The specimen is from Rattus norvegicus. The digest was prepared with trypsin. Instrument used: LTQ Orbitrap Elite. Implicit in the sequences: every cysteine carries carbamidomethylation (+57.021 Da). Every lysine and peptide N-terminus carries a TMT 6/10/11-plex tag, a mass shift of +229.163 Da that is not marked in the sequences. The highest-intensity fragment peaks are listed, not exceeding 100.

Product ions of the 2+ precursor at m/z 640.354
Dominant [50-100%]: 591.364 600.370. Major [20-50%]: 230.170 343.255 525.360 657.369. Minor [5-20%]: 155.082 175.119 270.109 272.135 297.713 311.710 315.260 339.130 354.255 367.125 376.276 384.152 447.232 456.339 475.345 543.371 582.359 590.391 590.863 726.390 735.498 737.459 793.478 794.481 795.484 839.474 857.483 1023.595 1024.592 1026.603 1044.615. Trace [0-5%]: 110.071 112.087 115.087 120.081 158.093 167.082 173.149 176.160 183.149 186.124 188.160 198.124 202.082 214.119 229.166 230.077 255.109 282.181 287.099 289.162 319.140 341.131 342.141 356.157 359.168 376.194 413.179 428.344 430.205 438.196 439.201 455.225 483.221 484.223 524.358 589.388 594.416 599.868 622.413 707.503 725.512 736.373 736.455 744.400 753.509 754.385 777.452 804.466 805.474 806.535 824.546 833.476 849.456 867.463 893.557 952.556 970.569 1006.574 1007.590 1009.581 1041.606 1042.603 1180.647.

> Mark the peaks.
R-NH3 immonium 112.087, y1-NH3 158.093, y1 175.119, cleaved tag 230.170, y2-NH3 272.135, int PIA 282.181, y2 289.162, a1 315.260, b1 343.255, y3-NH3 359.168, y3 376.194, a2 428.344, y4-NH3 430.205, y4 447.232, b2 456.339, b3-H3PO4 525.360, parent-H3PO4(2+) 591.364, b4-H3PO4 622.413, y6 657.369, y7-H3PO4 726.390, b5-H3PO4 735.498, a5 805.474, b6-H3PO4 806.535, b5 833.476, y8-H3PO4 839.474

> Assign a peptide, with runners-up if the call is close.
LLS(ph)PIASNR (confident, 99%)

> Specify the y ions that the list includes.
y1, y2, y3, y4 and y6.

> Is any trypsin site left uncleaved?
Zero.

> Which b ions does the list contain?
b1, b2 and b5.

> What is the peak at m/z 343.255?
The m/z 343.255 peak is b1, meaning the first residue (L), charge 1+.